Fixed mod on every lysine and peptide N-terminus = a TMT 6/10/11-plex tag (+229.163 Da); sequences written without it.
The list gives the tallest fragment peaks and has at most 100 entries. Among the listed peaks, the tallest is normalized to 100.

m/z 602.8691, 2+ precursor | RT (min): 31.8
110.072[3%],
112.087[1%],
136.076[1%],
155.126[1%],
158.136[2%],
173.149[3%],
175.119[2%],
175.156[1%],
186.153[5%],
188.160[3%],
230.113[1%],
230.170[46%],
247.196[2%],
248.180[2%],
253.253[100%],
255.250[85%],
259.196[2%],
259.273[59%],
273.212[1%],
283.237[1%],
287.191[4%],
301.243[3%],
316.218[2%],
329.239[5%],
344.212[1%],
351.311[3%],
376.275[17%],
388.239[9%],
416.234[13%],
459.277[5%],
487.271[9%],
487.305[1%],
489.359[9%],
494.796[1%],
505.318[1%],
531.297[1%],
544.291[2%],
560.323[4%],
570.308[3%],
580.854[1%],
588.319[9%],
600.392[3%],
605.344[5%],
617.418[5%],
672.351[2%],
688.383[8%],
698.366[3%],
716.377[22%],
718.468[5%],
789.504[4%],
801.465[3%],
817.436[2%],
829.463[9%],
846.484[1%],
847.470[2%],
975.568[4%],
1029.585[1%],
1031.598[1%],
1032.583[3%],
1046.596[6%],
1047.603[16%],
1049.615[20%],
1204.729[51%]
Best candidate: GEATQLK 99%
PTMs: only the fixed ones
Backbone bonds with an ion: 6 of 6
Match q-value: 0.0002
Precursor neutral mass: 1203.724 Da
Peaks accounted for: y(1) (376.28), y(2) (489.36), y(3) (617.42), y(4) (718.47), y(5) (789.50), b(1) (287.19), b(2) (416.23), b(3) (487.27), b(4) (588.32), b(5) (716.38), b(6) (829.46), y(3)-NH3 (600.39), b(4)-H2O (570.31), b(5)-H2O (698.37), a(1) (259.20), a(2) (388.24), a(3) (459.28), a(4) (560.32), a(5) (688.38), a(6) (801.47), p (1204.73), whole tag (230.17)

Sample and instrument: The sample was obtained from Lathyrus oleraceus subsp. oleraceus. Recorded for this sample: material: seed protein isolate. For digestion, trypsin was used. The instrument in this experiment was Q Exactive.